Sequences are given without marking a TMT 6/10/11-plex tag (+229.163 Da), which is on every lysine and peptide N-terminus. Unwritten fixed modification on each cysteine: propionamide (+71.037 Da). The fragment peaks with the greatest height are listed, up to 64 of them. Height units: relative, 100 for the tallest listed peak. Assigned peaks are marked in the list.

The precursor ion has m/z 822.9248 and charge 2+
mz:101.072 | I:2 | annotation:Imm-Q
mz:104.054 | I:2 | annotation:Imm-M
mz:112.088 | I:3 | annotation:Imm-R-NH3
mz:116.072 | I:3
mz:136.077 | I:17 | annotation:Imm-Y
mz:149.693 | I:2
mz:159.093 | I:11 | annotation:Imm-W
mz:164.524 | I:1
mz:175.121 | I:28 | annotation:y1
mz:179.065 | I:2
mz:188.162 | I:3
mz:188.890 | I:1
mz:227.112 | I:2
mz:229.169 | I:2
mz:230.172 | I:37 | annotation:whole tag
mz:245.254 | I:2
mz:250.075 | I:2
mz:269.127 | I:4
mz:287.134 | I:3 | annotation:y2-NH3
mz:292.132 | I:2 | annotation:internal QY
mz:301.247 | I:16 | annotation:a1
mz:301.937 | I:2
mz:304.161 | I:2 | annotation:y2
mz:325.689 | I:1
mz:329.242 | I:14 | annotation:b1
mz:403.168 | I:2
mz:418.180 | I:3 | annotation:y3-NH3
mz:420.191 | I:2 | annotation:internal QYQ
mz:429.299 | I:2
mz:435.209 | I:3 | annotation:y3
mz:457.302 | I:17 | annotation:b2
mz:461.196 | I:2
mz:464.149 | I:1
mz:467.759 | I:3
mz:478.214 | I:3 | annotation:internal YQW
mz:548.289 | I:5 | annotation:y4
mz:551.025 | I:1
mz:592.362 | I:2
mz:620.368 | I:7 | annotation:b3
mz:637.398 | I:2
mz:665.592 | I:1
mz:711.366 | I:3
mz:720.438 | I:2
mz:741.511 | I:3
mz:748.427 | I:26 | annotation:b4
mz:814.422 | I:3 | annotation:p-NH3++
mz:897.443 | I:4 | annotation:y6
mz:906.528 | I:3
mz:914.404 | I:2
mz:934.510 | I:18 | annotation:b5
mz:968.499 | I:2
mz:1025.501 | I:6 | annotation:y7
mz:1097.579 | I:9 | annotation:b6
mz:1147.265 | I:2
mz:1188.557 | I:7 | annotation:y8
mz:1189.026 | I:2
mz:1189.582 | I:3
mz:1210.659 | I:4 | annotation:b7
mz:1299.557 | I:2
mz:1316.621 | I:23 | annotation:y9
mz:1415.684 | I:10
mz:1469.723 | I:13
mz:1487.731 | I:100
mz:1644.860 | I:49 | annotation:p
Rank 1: VQYQWYLMER - 0.99
PTMs: only the fixed ones | Molecular formula: C74[13C]4H114N17[15N]O19S | Calculated monoisotopic mass: 1643.8333 Da | Bonds covered: 9 of 9 | Protein match: NADH dehydrogenase [ubiquinone] 1 alpha subcomplex subunit 1 (Ndufa1, O35683) | Residues: 41-50 | Measured neutral mass: 1643.835 Da | Residues the ladder does not order: none

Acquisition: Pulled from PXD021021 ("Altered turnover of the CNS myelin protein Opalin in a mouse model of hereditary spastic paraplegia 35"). The sample under study is from Mus musculus. Sample details: material: brain myelin; mixed conditions: wild type and FA2H knockout at 6, 13 and 17 months. Digestion protease: trypsin. MS used: LTQ Orbitrap Velos. The peak lists were processed by MaxQuant, which moves fragments of known charge to their 1+ m/z.